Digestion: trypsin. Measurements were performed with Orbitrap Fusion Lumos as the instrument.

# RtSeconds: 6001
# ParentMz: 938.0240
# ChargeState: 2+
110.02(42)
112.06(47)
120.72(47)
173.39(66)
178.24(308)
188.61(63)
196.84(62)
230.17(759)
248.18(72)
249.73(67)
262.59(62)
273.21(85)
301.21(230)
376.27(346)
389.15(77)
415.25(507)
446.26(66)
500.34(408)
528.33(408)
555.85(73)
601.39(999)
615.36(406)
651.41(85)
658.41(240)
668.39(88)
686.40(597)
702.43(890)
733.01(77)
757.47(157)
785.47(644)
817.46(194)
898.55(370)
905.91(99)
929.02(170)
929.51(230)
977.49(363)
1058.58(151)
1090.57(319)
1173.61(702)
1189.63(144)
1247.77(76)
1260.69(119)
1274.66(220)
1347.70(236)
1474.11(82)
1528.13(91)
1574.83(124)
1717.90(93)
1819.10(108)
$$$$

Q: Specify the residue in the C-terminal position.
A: Lysine, K.

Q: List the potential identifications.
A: [TMT6plex]-ANISAVIC[Carbamidomethyl]DTPQK[TMT6plex]
Posterior probability: 99%
Also possible: -

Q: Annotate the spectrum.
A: 376.27 y1, 601.39 y3, 702.43 y4, 817.46 y5, 977.49 y6, 1090.57 y7, 1189.63 y8, 1260.69 y9, 1347.70 y10, 1574.83 y12, 301.21 b1, 415.25 b2, 528.33 b3, 615.36 b4, 686.40 b5, 785.47 b6, 898.55 b7, 1058.58 b8, 1173.61 b9, 1274.66 b10, 668.39 b5-H2O, 273.21 a1, 500.34 a3, 658.41 a5, 757.47 a6, 929.02 prec-H2O++, 929.51 prec-NH3++, 389.15 int IC[Carbamidomethyl]D, 230.17 whole tag